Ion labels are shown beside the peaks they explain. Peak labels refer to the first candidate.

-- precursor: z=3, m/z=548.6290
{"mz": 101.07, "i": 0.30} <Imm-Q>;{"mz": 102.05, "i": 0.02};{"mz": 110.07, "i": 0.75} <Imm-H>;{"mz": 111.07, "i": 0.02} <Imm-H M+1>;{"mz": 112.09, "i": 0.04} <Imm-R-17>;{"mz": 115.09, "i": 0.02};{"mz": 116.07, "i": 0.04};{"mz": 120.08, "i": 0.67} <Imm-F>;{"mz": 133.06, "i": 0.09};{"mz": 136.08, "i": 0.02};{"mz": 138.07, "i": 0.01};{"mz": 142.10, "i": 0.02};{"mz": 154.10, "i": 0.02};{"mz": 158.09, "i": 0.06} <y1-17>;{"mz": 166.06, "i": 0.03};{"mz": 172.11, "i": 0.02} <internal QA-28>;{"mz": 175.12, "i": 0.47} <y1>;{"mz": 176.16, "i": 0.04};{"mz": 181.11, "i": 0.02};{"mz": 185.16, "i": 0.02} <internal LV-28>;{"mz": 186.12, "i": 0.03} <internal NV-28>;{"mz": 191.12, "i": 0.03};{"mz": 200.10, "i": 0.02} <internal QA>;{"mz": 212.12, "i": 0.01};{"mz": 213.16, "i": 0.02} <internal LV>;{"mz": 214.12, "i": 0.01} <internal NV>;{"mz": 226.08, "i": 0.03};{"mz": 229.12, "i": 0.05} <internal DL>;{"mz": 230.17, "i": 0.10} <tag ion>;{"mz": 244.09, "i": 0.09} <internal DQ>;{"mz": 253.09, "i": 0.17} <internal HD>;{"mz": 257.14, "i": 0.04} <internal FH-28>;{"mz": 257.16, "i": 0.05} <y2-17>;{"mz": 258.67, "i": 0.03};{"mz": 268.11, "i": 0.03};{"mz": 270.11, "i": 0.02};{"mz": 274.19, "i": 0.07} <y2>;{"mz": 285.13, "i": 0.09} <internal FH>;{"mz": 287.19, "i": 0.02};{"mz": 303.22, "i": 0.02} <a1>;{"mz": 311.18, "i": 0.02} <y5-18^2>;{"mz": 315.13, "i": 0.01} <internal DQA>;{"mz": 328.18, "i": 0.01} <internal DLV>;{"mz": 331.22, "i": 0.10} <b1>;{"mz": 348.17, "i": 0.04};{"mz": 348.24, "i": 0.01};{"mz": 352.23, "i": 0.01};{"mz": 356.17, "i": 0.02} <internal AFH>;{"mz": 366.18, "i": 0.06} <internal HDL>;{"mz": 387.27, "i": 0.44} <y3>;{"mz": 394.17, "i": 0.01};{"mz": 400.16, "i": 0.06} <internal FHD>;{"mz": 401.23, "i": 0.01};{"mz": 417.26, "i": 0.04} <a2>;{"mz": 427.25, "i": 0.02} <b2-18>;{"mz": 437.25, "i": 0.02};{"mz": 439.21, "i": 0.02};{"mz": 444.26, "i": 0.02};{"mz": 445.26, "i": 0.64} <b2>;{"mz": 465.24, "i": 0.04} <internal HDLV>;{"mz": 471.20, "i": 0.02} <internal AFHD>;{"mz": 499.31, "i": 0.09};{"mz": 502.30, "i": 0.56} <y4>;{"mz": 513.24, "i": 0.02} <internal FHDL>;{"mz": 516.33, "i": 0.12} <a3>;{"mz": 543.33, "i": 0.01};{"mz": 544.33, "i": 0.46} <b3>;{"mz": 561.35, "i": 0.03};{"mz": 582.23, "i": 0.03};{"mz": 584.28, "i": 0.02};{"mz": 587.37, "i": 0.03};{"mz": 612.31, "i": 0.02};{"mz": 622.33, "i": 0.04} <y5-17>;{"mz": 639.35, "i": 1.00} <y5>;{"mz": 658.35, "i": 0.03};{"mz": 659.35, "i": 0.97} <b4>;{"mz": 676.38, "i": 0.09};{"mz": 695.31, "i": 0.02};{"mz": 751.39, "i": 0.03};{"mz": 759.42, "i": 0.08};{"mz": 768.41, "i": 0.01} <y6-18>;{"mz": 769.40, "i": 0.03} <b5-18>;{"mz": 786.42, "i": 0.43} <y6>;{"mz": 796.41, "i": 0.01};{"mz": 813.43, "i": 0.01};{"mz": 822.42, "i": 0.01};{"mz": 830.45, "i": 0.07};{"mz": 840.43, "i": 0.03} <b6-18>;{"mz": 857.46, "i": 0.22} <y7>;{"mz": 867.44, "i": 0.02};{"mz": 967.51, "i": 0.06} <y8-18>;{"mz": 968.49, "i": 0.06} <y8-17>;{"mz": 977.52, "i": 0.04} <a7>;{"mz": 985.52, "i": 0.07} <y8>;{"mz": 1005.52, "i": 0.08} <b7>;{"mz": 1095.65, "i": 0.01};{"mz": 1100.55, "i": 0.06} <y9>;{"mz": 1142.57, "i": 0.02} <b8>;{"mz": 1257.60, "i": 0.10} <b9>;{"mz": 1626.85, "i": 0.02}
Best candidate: [TMT6plex]-TNVDQAFHDLVR
Confidence: 0.99
Mods: a TMT 6/10/11-plex tag on the N-terminus
Calculated monoisotopic mass: 1642.8630 Da
Error: +1.3 ppm
Species: Nematostella vectensis
Precursor neutral mass: 1642.865 Da

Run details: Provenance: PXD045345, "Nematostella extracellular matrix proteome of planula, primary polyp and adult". The origin of the sample is Nematostella vectensis. Digestion: trypsin. Data were collected on Q Exactive.